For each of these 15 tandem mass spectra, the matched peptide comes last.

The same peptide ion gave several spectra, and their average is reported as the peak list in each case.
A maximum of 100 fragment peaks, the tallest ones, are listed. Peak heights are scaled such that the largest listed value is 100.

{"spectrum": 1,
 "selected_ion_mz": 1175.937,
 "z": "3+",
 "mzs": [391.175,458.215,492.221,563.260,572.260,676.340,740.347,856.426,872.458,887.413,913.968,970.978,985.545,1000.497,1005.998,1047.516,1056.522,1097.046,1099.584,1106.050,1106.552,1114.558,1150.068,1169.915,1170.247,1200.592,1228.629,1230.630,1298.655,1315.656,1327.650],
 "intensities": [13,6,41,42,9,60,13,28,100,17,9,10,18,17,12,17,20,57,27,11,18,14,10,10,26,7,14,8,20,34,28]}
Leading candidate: EGAVTGGPAFIQAVGDQILDATVSENLPVLATDEK, probability 0.90
Annotation:
y3: 391.18
b5: 458.22
y4: 492.22
y5: 563.26
b7: 572.26
y6: 676.34
b9: 740.35
y8: 872.46
b10: 887.41
y9: 985.55
b11: 1000.50
y10: 1099.58
y21-NH3++: 1106.05
y21-NH3++ iso1: 1106.55
y21++: 1114.56
prec-H2O+++: 1169.92
prec-NH3+++: 1170.25
y11: 1228.63
b14: 1298.66
y12: 1315.66

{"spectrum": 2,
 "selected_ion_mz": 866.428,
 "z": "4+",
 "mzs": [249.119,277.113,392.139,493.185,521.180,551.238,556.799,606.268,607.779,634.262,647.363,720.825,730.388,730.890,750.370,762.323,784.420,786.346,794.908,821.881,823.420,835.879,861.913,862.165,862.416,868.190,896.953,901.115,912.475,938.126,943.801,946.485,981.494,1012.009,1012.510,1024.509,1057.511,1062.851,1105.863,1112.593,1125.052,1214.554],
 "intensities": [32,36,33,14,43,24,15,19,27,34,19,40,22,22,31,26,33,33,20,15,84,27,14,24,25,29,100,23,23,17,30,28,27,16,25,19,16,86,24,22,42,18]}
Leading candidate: FEDELQTTHLPEMVFGESFLSLQHTQTGIK, probability 0.99
Annotation:
a2: 249.12
b2: 277.11
b3: 392.14
a4: 493.19
b4: 521.18
b9++: 551.24
y10++: 556.80
a5: 606.27
b10++: 607.78
b5: 634.26
y6: 647.36
b12++: 720.83
y13++: 730.39
y13++ iso1: 730.89
y20+++: 750.37
b6: 762.32
y7: 784.42
b13++: 786.35
y14++: 794.91
y15++: 823.42
b14++: 835.88
prec-H2O++++: 861.91
prec-NH3++++: 862.17
prec-NH3++++ iso1: 862.42
y16++: 896.95
y24+++: 901.12
y8: 912.48
y25+++: 943.80
y17++: 946.49
y26+++: 981.49
y18++: 1012.01
y18++ iso1: 1012.51
y27+++: 1024.51
y28+++: 1062.85
y29+++: 1105.86
y10: 1112.59
y20++: 1125.05
b10: 1214.55

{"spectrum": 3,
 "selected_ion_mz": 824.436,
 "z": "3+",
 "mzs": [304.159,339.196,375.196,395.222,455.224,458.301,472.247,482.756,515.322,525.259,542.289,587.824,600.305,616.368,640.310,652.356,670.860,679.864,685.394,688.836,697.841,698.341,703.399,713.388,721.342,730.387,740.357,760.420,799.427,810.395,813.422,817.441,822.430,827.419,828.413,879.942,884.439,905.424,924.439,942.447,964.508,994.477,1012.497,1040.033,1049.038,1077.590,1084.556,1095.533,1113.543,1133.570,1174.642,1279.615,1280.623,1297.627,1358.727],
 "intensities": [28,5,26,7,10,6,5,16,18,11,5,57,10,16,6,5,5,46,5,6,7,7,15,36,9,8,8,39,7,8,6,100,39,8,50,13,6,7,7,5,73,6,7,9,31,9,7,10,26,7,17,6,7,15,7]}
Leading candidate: GFVAPQLDPSTPSPIFGGSTGGLLR, probability 0.99
Annotation:
b3: 304.16
PQL internal: 339.20
b4: 375.20
PSPI internal: 395.22
y4: 458.30
b5: 472.25
y10++: 482.76
y5: 515.32
PSPIF internal: 542.29
y12++: 587.82
b6: 600.31
y6: 616.37
y14-H2O++: 670.86
y14++: 679.86
y7-H2O: 685.39
y7: 703.40
b7: 713.39
y15++: 730.39
y8: 760.42
y9-H2O: 799.43
b8-H2O: 810.40
y17-H2O++: 813.42
y9: 817.44
y17++: 822.43
b8: 828.41
y18++: 879.94
y10: 964.51
b10-H2O: 994.48
b10: 1012.50
y21-H2O++: 1040.03
y21++: 1049.04
y11: 1077.59
y22++: 1084.56
b11-H2O: 1095.53
b11: 1113.54
y12: 1174.64
b13-H2O: 1279.62
b13-H2O iso1: 1280.62
b13: 1297.63
y14: 1358.73

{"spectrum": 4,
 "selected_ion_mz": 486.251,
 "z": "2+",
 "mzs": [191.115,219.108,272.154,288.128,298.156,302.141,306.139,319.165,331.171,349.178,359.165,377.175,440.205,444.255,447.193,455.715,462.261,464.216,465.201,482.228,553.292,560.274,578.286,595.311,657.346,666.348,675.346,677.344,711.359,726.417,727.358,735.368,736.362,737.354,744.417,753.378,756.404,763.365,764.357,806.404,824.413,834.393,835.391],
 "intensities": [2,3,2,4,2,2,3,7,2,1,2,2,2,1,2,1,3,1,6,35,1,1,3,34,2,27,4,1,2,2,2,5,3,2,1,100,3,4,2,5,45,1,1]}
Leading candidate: FASALYGSR, probability 0.99
Annotation:
a2: 191.12
b2: 219.11
SAL internal: 272.15
b3-H2O: 288.13
y5++: 298.16
y3-NH3: 302.14
b3: 306.14
y3: 319.17
a4: 349.18
b4-H2O: 359.17
b4: 377.18
y4-H2O: 464.22
y4-NH3: 465.20
y4: 482.23
y5-NH3: 578.29
y5: 595.31
y6: 666.35
y7-H2O: 735.37
y7-NH3: 736.36
y7-NH3 iso1: 737.35
y7: 753.38
y8-H2O: 806.40
y8: 824.41

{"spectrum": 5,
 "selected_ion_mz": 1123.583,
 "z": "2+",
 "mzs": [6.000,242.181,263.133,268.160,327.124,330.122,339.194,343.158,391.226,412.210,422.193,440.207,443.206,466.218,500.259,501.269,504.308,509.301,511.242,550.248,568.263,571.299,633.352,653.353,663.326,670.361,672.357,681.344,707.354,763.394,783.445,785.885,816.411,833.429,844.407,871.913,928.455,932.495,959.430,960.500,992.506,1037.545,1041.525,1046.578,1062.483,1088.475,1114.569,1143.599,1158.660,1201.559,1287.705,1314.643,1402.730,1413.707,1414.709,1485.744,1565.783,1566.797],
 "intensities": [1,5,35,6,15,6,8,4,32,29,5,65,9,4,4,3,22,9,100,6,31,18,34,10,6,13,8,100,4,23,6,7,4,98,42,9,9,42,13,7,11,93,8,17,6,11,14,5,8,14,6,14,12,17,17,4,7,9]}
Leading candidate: GDPGIAGLYDELLVAEELKPF, probability 0.99
Protein's organism: Zea mays
Annotation:
LK internal: 242.18
y2: 263.13
PGI internal: 268.16
b4: 327.12
AEE internal: 330.12
PGIA internal: 339.19
y3: 391.23
a5: 412.21
b5-H2O: 422.19
b5: 440.21
AEEL internal: 443.21
EELK internal: 500.26
y4: 504.31
PGIAGL internal: 509.30
b6: 511.24
b7-H2O: 550.25
b7: 568.26
y5: 633.35
a8: 653.35
b8-H2O: 663.33
b8: 681.34
y7-NH3: 816.41
y7: 833.43
b9: 844.41
y8: 932.50
b10: 959.43
y17++: 960.50
b19++: 992.51
y19++: 1037.55
b11: 1088.48
prec-H2O++: 1114.57
y10: 1158.66
b12: 1201.56
y11: 1287.71
b13: 1314.64
y12: 1402.73
b14: 1413.71
b14 iso1: 1414.71
y13: 1565.78
y13 iso1: 1566.80

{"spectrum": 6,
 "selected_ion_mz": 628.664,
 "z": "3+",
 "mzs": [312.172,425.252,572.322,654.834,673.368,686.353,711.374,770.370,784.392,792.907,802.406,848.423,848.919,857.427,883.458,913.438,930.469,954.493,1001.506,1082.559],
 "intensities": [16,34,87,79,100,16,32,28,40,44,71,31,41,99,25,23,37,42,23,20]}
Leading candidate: GIEYLHGLAQETFIHR, probability 0.99
Annotation:
y2: 312.17
y3: 425.25
y4: 572.32
y11++: 654.83
y5: 673.37
y12++: 711.37
b7: 770.37
y6-H2O: 784.39
y13++: 792.91
y6: 802.41
y14-H2O++: 848.42
y14-NH3++: 848.92
y14++: 857.43
b8: 883.46
y7-NH3: 913.44
y7: 930.47
b9: 954.49
y8: 1001.51
b10: 1082.56

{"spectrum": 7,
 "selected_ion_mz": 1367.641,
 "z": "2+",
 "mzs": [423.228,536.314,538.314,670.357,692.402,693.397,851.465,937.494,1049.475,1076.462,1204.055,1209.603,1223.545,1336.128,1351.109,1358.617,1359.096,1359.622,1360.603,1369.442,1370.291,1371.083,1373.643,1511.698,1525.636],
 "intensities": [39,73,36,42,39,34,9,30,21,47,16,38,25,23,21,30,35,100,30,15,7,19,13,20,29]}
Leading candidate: GTAVNVQC(+57.02)M(+15.99)VFGNMGNTSGTGVLFTR, probability 0.90
Annotation:
y3: 423.23
y4: 536.31
b7: 670.36
y6: 692.40
y6 iso1: 693.40
y9: 937.49
b10: 1076.46
y12: 1209.60
b11: 1223.55
prec-H2O++: 1358.62
prec-NH3++: 1359.10
y15: 1511.70
b14: 1525.64

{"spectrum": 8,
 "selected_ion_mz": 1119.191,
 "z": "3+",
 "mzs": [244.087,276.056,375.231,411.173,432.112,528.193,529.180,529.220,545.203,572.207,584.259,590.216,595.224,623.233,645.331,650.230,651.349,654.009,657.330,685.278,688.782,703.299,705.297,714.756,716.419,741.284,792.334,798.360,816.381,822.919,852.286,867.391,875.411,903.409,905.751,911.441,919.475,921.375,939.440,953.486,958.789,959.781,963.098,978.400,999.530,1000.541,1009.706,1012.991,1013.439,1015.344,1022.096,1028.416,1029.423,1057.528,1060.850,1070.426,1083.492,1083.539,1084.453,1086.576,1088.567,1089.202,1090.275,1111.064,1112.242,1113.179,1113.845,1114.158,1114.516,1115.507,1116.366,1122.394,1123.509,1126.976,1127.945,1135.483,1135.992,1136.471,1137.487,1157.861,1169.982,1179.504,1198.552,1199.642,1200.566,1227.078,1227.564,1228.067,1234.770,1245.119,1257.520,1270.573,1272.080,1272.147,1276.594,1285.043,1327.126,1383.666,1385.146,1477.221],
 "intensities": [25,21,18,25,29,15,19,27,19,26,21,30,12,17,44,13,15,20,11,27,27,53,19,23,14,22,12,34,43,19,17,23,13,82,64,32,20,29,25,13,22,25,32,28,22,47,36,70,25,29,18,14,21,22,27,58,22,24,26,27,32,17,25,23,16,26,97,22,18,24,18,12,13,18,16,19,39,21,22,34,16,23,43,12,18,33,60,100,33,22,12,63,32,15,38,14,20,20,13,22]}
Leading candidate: GC(+57.02)DASVLLSGPDDEHSAGADTTLSPDALDLVTR, probability 0.90
Annotation:
GAD internal: 244.09
y3: 375.23
b6-H2O: 572.21
b6: 590.22
b7-H2O: 685.28
b7: 703.30
y6: 716.42
b8-H2O: 798.36
b8: 816.38
y16++: 822.92
a9: 875.41
b9: 903.41
y9: 999.53
b21++: 1028.42
y21-H2O++: 1083.49
y10: 1086.58
prec-H2O+++: 1113.18
b23++: 1135.48
b23++ iso1: 1135.99
b24-H2O++: 1169.98
y23++: 1198.55
y11: 1199.64
y24++: 1227.08
y24++ iso1: 1227.56
y24++ iso2: 1228.07
y25++: 1270.57
b26++: 1285.04
y26++: 1327.13
y27++: 1383.67

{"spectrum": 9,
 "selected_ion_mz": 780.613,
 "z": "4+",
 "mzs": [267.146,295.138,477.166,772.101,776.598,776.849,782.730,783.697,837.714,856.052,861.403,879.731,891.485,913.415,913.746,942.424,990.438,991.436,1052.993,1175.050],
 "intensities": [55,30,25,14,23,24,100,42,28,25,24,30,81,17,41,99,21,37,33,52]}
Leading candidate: FFSTAGC(+57.02)PFGSNC(+57.02)HFLHNFPGGYLAVSK, probability 0.90
Annotation:
a2: 267.15
b2: 295.14
y21+++: 783.70
y23+++: 856.05
y24+++: 879.73
y9: 891.49
y25+++: 913.42
y25+++ iso1: 913.75
y26+++: 942.42
y27+++: 991.44
y19++: 1052.99
y21++: 1175.05

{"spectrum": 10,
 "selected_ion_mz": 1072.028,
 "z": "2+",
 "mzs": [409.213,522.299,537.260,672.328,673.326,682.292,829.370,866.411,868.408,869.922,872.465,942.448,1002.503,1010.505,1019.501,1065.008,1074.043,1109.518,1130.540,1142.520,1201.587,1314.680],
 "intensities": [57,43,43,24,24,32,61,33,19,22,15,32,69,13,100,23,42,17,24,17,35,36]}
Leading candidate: FFLEYELAEENVHIAYR, probability 0.99
Annotation:
y3: 409.21
y4: 522.30
b4: 537.26
b6: 829.37
y14++: 868.41
y7: 872.47
b7: 942.45
y9: 1130.54
b9: 1142.52
y10: 1201.59
y11: 1314.68

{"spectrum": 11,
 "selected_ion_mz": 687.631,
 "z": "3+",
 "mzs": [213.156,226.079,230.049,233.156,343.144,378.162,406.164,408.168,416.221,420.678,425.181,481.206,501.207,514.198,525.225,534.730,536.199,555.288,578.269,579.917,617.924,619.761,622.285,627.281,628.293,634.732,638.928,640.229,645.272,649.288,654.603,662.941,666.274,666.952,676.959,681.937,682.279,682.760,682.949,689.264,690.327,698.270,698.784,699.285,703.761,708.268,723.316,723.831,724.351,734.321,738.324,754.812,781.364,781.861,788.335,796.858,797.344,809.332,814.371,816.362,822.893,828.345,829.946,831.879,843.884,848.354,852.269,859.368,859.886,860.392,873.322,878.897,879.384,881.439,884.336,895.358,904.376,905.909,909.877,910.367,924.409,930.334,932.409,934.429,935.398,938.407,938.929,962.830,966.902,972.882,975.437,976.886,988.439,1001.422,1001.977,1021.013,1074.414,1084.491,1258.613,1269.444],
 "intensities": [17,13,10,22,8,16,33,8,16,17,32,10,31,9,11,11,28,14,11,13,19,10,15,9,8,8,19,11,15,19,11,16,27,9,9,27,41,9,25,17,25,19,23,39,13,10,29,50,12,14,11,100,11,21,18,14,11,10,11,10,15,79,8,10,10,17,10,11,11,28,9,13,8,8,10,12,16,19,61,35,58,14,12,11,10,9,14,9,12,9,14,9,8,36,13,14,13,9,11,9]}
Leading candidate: GANYFIC(+57.02)SFPGHC(+57.02)QAGM(+15.99)K, probability 0.90
Annotation:
b3-NH3: 226.08
b4: 406.16
NYF internal: 425.18
y9++: 501.21
b5-NH3: 536.20
b6-NH3: 649.29
y12-CH4SO++: 666.27
prec-NH3+++: 681.94
prec-NH3+++ iso1: 682.28
y12-H2O++: 689.26
y12++: 698.27
y12++ iso1: 698.78
y12++ iso2: 699.29
y13++: 754.81
y14++: 828.35
b8-H2O: 895.36
y8: 904.38
y15++: 909.88
y15++ iso1: 910.37
y16++: 966.90
y9: 1001.42
y10-CH4SO: 1084.49

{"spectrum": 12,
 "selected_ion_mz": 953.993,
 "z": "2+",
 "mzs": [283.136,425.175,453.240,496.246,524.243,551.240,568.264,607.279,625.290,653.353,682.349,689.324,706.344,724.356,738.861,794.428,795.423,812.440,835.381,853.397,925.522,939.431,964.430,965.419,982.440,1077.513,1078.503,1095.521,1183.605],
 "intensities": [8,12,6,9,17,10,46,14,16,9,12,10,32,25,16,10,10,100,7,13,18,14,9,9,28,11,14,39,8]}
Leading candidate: FYNVTVEELPANVADLL, probability 0.90
Protein's organism: Zea mays
Annotation:
PAN internal: 283.14
b3: 425.18
PANVA internal: 453.24
a4: 496.25
b4: 524.24
PANVAD internal: 568.26
b5-H2O: 607.28
b5: 625.29
b6-H2O: 706.34
b6: 724.36
y8-H2O: 794.43
y8-H2O iso1: 795.42
y8: 812.44
b7-H2O: 835.38
b7: 853.40
y9: 925.52
b8-H2O: 964.43
b8-NH3: 965.42
b8: 982.44
b9-H2O: 1077.51
b9-NH3: 1078.50
b9: 1095.52
y11: 1183.61

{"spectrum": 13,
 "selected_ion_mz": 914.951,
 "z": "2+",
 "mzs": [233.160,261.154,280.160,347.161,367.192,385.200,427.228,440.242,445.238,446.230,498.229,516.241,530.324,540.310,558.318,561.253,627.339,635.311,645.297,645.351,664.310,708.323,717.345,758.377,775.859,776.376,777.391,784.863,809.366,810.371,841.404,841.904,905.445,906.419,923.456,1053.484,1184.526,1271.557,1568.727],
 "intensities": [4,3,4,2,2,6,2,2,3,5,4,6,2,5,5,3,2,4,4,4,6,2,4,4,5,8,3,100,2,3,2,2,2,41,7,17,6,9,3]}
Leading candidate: FIPSLSMFPTFDVGDR, probability 0.99
Annotation:
a2: 233.16
b2: 261.15
y3: 347.16
PSLS internal: 385.20
b4-H2O: 427.23
b4: 445.24
y4: 446.23
PSLSM internal: 516.24
a5: 530.32
b5-H2O: 540.31
b5: 558.32
y5: 561.25
b6-H2O: 627.34
b6: 645.35
y6: 708.32
b7-H2O: 758.38
y14-H2O++: 775.86
y14++: 784.86
y7: 809.37
y15++: 841.40
y15++ iso1: 841.90
b8-H2O: 905.45
y8: 906.42
b8: 923.46
y9: 1053.48
y10: 1184.53
y11: 1271.56
y14: 1568.73

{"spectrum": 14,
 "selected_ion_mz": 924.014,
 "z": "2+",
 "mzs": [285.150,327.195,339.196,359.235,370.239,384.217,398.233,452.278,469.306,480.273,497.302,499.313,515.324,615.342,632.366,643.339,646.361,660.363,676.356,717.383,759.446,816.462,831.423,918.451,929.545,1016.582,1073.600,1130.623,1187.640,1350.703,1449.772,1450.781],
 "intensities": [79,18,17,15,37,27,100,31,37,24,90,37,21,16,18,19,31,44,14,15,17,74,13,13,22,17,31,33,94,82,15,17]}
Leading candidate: GINLVYGGGSIGLMGVIAR, probability 0.99
Annotation:
b3: 285.15
NLV internal: 327.20
y3: 359.24
a4: 370.24
b4: 398.23
a5: 469.31
b5-NH3: 480.27
b5: 497.30
y5: 515.32
a6: 632.37
b6-NH3: 643.34
y6: 646.36
b6: 660.36
b7: 717.38
y7: 759.45
y8: 816.46
b9: 831.42
b10: 918.45
y9: 929.55
y10: 1016.58
y11: 1073.60
y12: 1130.62
y13: 1187.64
y14: 1350.70
y15: 1449.77
y15 iso1: 1450.78

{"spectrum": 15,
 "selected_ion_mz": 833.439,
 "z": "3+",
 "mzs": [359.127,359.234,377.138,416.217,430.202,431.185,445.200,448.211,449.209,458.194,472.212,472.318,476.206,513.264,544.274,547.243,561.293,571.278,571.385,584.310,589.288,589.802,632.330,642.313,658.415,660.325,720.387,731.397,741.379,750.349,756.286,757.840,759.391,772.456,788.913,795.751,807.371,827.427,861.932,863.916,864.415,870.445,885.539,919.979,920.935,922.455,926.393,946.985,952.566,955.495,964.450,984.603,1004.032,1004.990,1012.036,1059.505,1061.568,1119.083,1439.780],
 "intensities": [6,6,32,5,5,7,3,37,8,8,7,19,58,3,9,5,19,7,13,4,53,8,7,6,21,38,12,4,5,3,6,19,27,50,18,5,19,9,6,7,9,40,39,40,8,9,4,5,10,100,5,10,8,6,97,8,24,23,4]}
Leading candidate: GGFDVLAVYHPDNEVINSVIIAR, probability 0.99
Annotation:
b4-H2O: 359.13
y3: 359.23
b4: 377.14
a5: 448.21
a5 iso1: 449.21
b5-H2O: 458.19
y4: 472.32
b5: 476.21
a6: 561.29
b6-H2O: 571.28
y5: 571.39
b6: 589.29
a7: 632.33
b7-H2O: 642.31
y6: 658.42
b7: 660.33
y13++: 720.39
a8: 731.40
b8-H2O: 741.38
b14++: 757.84
b8: 759.39
y7: 772.46
y14++: 788.91
b15++: 807.37
prec-H2O+++: 827.43
y15-NH3++: 861.93
b16++: 863.92
b16++ iso1: 864.42
y15++: 870.45
y8: 885.54
y16++: 919.98
b17++: 920.94
b9: 922.46
y17-NH3++: 946.99
y17++: 955.50
b18++: 964.45
y9: 984.60
y18++: 1012.04
b10: 1059.51
y19++: 1061.57
y20++: 1119.08

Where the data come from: The origin of the sample is Zea mays. The fragments were produced by CID.